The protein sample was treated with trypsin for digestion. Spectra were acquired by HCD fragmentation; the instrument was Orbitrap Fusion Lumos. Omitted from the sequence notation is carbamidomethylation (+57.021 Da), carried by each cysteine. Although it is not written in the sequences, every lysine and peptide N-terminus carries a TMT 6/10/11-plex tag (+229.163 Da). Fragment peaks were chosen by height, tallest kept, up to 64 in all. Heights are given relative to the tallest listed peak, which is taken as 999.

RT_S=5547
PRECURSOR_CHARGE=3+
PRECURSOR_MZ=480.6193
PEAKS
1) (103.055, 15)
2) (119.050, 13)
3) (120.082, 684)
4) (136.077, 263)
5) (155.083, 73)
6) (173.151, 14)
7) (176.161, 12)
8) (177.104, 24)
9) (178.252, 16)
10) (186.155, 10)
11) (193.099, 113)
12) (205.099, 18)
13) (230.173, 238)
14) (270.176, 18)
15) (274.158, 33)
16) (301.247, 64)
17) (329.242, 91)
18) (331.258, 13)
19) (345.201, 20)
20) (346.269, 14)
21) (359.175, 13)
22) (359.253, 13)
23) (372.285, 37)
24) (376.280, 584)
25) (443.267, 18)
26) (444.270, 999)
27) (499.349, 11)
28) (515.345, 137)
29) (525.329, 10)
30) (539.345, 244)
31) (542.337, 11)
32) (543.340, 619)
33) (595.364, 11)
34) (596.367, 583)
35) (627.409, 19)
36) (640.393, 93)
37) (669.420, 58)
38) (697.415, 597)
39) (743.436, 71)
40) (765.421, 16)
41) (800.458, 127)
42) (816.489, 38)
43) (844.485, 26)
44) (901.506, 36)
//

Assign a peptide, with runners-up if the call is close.
VDVPGFGYK
Estimated confidence: near certain, 99%

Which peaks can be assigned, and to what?
b2 (444.270); imm F (120.082); b3 (543.340); b5 (697.415); y1 (376.280); y3 (596.367); imm Y (136.077); y2 (539.345); cleaved tag (230.173); a3 (515.345); y5 (800.458); b4 (640.393); b1 (329.242); internal-PG (155.083); y4 (743.436); a1 (301.247); a5 (669.420); a6 (816.489); b7 (901.506); b6 (844.485); internal-GF-CO (177.104); internal-GF (205.099); y2^2+ (270.176); y1-NH3 (359.253); internal-PGFG (359.175); b3-H2O (525.329)

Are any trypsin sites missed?
Missed sites: 0.

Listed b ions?
b1, b2, b3, b4, b5, b6 and b7.

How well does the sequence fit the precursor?
The m/z should be 480.6148 in theory, so the error is +9.3 ppm.

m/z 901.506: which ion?
The peak at m/z 901.506 is the ion b7, which here means the first 7 residues (VDVPGFG), charge 1+.